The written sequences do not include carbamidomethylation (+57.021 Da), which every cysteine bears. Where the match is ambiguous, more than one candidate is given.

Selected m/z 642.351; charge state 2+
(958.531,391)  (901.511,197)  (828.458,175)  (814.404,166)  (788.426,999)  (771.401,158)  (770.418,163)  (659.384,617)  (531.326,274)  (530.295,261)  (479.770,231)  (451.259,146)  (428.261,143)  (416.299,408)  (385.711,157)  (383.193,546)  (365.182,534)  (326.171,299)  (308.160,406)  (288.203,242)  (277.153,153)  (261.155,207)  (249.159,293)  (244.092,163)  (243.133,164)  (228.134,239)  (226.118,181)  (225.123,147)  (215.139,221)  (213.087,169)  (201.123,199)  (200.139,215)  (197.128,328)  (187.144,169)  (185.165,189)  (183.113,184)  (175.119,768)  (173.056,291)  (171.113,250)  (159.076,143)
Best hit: (pyro)-QLTGLEQDKLR (prob. 0.99)
Formula: C55H94N16O19 | Observed mass: 1282.687 Da
Explained peaks:
175.119 y1
288.203 y2
416.299 y3
531.326 y4
659.384 y5
788.426 y6
901.511 y7
451.259 y7^2
958.531 y8
479.770 y8^2
530.295 y9^2
225.123 b2
326.171 b3
383.193 b4
770.418 y6-H2O
771.401 y6-NH3
385.711 y6-H2O^2
308.160 b3-H2O
365.182 b4-H2O
197.128 a2
159.076 internal-TG
171.113 internal-GL
187.144 internal-LT-CO
215.139 internal-LT
243.133 internal-LE
244.092 internal-QD

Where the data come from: Survey of bacterial extracellular vesicles (BEVs) in surface waters along a South Pacific Ocean transect, comparing BEV protein cargo with the cellular metaproteome across oceanic provinces (upwelling, transition, gyre, western region). Conditions of this sample: organism: marine metagenome; setting: surface seawater, about 6 m depth, South Pacific Ocean. The protease here was trypsin. MS/MS on Q Exactive HF, fragmentation by HCD.